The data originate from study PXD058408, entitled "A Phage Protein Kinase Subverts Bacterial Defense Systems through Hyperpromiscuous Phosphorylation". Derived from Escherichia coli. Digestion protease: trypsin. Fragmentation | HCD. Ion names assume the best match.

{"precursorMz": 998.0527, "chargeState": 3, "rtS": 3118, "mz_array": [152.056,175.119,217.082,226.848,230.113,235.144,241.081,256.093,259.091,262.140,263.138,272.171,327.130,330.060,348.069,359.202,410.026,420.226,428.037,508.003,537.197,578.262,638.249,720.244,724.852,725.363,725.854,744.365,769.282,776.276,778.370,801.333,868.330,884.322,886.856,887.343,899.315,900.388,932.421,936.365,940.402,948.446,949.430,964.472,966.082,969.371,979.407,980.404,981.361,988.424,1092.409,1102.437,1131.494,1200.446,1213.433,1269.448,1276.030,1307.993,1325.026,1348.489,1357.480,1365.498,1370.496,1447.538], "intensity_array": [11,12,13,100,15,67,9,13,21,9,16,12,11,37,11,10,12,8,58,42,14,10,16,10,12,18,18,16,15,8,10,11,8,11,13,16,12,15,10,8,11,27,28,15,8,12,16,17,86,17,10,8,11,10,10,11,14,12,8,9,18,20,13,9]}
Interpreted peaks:
  981.36 y8
  235.14 a2
  1365.50 y22(2+)
  1357.48 b22-17(2+)
  263.14 b2
  638.25 y5
  769.28 y6
  537.20 y4
  1370.50 y11
  1307.99 y21(2+)
  884.32 y7
  1269.45 y10
  1200.45 b10-18
  1092.41 y9-17
  262.14 y2
Best match: VYDTDDEENHQEFTC[Carbamidomethyl]QPDMTC[Carbamidomethyl]DDK [probable]
Modifications: carbamidomethylation on C15 and carbamidomethylation on C21
Elemental formula: C120H174N32O52S3
Calculated monoisotopic mass: 2991.1117 Da
Precursor mass error: +8.2 ppm
Cleavages seen: 10 of 23
From protein: Nitrate/nitrite sensor protein NarX (narX, P0AFA3)
Location: 288-311
Taxon: Escherichia coli
Neutral mass: 2991.136 Da
Order taken from the database: V1-Y2, T4-F13, C15-Q16, C21-D22, D23-K24